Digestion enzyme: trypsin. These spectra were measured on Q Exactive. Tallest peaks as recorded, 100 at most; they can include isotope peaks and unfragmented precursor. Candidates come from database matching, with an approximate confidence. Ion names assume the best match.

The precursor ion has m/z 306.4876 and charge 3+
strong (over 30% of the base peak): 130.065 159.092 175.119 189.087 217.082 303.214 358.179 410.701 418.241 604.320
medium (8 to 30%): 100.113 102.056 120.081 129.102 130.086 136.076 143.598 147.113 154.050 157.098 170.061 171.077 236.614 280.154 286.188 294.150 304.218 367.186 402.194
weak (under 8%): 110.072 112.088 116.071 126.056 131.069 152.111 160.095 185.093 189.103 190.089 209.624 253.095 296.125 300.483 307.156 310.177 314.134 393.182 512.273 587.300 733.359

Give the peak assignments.
  175.119 y1
  303.214 y2
  152.111 y2^2
  418.241 y3
  209.624 y3^2
  604.320 y4
  733.359 y5
  367.186 y5^2
  410.701 y6^2
  185.093 b2
  314.134 b3
  286.188 y2-NH3
  143.598 y2-NH3^2
  294.150 y4-NH3^2
  358.179 y5-H2O^2
  296.125 b3-H2O
  157.098 a2
  300.483 prec-H2O^3
  189.087 int(SE-CO)
  217.082 int(SE)
  102.056 imm. E
  112.088 imm. R-NH3
  159.092 imm. W
  160.095 imm. W 13C
  190.089 int(SE-CO) 13C
  304.218 y2 13C

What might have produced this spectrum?
PSEWDKR
Chance of being right: 99%
Other candidates: none

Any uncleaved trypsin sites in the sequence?
Yes, 1: after K6.

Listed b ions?
b2 and b3.

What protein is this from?
Protein 4.1 (Epb41, P48193), residues 695 to 701.

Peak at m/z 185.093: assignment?
The peak at m/z 185.093 belongs to b2, i.e. the first 2 residues (PS), charge 1+.